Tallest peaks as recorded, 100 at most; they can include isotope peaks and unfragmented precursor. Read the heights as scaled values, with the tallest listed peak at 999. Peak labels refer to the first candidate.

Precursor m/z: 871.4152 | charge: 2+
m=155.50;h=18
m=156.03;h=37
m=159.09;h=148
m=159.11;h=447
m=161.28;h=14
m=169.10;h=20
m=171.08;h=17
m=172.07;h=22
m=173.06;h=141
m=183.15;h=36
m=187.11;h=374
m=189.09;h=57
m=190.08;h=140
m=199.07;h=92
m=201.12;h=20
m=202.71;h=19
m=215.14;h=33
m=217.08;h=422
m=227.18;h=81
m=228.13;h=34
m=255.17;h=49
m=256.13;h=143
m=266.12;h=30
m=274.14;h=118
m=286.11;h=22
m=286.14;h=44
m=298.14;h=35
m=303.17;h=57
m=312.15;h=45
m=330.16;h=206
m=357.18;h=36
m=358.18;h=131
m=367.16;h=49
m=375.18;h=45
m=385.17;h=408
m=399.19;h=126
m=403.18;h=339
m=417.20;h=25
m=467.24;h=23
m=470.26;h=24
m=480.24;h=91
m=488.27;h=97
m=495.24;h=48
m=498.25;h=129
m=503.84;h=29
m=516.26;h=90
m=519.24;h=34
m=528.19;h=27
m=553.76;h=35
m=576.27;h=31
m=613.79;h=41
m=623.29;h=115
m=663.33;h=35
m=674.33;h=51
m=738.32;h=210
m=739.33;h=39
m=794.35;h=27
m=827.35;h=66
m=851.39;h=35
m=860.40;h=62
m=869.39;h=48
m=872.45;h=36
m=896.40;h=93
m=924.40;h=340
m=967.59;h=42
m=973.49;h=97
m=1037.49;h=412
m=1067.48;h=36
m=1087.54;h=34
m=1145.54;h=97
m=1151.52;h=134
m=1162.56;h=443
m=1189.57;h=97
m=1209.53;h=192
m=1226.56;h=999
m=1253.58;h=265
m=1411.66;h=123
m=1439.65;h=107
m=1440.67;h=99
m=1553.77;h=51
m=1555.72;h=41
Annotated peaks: 1226.56 = y11, 330.16 = b3, 1209.53 = y11-NH3, 498.25 = b5-H2O, 399.19 = b4-H2O, 488.27 = a5, 516.26 = b5, 312.15 = b3-H2O, 286.14 = int DGL, 613.79 = y11 2+, 663.33 = b6, 228.13 = int GLG, 215.14 = b2, 417.20 = b4
Assignment: TIDSVFQCPDGLGFSR
Confidence: 40%
Lower-ranked matches: TIDVSFQCPDGLGFSR (prob. 30%)
Neutral mass: 1740.816 Da

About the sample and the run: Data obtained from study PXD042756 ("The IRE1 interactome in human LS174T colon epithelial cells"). The sample under study is from Homo sapiens. Recorded for this sample: strain: LS174T; material: colon epithelial cell line. Proteolysis: trypsin. Recorded on Q Exactive. Processing: isotope clusters collapsed and converted to charge 1; other peaks left as measured.